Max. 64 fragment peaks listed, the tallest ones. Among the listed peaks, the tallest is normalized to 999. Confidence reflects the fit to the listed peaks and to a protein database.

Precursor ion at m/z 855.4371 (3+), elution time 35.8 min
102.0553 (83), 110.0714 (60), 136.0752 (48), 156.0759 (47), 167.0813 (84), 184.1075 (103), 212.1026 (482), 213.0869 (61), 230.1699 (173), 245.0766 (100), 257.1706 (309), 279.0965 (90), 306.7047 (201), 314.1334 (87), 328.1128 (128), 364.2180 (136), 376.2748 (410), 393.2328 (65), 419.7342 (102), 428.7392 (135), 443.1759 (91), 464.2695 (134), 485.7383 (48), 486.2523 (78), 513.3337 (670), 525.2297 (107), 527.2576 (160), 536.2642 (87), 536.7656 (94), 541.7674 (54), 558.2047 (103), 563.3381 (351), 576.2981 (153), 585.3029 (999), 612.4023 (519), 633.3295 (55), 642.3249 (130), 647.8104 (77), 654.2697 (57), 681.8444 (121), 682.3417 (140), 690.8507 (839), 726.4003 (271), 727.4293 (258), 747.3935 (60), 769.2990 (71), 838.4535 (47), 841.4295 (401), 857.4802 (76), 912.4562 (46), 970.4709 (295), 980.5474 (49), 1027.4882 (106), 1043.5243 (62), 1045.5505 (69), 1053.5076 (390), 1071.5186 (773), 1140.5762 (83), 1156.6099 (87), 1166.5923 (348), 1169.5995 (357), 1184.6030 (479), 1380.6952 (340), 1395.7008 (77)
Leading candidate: [TMT6plex]-YAVYDETIPNPTDEN[Deamidated]VHK[TMT6plex]
Confidence: secure
Mods: a TMT 6/10/11-plex tag on the N-terminus, deamidation on N15 and a TMT 6/10/11-plex tag on K18 | Elemental formula: C109[13C]8H176N24[15N]2O38 | Monoisotopic mass: 2563.2848 Da | Explained intensity: 89% | Cleavages seen: 16 of 17 | Source protein: Iron-containing alcohol dehydrogenase (DQK91_21595, A0A6P1Z9T4) | Residues: 66-83 | Observed mass: 2563.289 Da | Stretches of unproven order: P11-T12
Peaks accounted for: 585.3029 -> y8^2 | 690.8507 -> y10^2 | 1071.5186 -> b7 | 513.3337 -> y2 | 612.4023 -> y3 | 212.1026 -> PN internal | 1184.6030 -> b8 | 376.2748 -> y1 | 841.4295 -> b5 | 1053.5076 -> b7-H2O | 1169.5995 -> y8 | 563.3381 -> b3 | 1166.5923 -> b8-H2O | 1380.6952 -> y10 | 257.1706 -> y2^2 | 970.4709 -> b6 | 726.4003 -> b4 | 727.4293 -> y4 | 306.7047 -> y3^2 | 230.1699 -> intact tag | 576.2981 -> y8-H2O^2 | 682.3417 -> y10-NH3^2 | 364.2180 -> y4^2 | 428.7392 -> y5^2 | 464.2695 -> b2 | 642.3249 -> y9^2 | 681.8444 -> y10-H2O^2 | 525.2297 -> PNPTD internal | 558.2047 -> PTDEN[Deamidated] internal | 184.1075 -> PN-CO internal | 419.7342 -> y5-H2O^2 | 245.0766 -> DE internal | 443.1759 -> PTDE internal | 279.0965 -> YD internal | 314.1334 -> PTD internal | 1156.6099 -> a8 | 102.0553 -> immonium E | 486.2523 -> y6^2 | 1395.7008 -> b10 | 393.2328 -> b1 | 1043.5243 -> a7 | 747.3935 -> y11^2 | 110.0714 -> immonium H | 654.2697 -> PNPTDE internal | 136.0752 -> immonium Y | 838.4535 -> y5-H2O

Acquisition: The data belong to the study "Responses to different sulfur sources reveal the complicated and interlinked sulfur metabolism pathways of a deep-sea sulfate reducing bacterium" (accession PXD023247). Origin (species): Oceanidesulfovibrio marinus. Recorded for this sample: run type: fraction series; strain: CS1; material: cells. The digestion used trypsin. Fragmentation: HCD; instrument: Q Exactive Plus.